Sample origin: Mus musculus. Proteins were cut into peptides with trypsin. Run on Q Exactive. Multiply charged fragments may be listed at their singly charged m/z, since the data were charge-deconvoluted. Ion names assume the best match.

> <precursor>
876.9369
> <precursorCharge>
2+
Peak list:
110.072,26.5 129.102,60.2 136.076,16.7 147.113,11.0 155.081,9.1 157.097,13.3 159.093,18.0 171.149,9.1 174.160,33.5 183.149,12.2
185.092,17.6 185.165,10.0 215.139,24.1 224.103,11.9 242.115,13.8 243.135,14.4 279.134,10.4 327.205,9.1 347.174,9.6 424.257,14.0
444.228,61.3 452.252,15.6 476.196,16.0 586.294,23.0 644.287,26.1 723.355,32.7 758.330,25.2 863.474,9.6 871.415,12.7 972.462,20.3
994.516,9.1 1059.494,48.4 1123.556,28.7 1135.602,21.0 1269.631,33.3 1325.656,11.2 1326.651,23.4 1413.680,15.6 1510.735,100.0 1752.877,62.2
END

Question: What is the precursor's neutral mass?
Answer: Computed: 1751.859 Da. Method: (m/z − 1.00728) × 2.

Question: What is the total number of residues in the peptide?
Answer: It contains 17 residues.

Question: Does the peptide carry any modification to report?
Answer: Negative.

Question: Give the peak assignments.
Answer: 147.11 = y1 +K | 347.17 = y3 +PC | 444.23 = y4 +P | 644.29 = y6 +PC | 758.33 = y7 +N | 871.42 = y8 +I | 972.46 = y9 +T | 1059.49 = y10 +S | 1269.63 = y12 +PI | 1326.65 = y13 +G | 1413.68 = y14 +S | 1510.74 = y15 +P | 243.14 = b2 +LE | 129.10 = y1-H2O | 215.14 = a2 | 155.08 = internal GP | 157.10 = internal PS-CO | 185.09 = internal PS | 224.10 = internal PSG-H2O | 242.12 = internal PSG | 452.25 = internal PSGPI

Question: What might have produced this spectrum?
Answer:
  LEPSGPISTINPCPPCK (confident)

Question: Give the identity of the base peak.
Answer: You are looking at y15 at m/z 1510.735, which corresponds to the last 15 residues (PSGPISTINPCPPCK), charge 1+.

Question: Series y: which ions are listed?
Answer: y1, y3, y4, y6, y7, y8, y9, y10, y12, y13, y14 and y15.

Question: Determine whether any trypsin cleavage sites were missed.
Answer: No, none.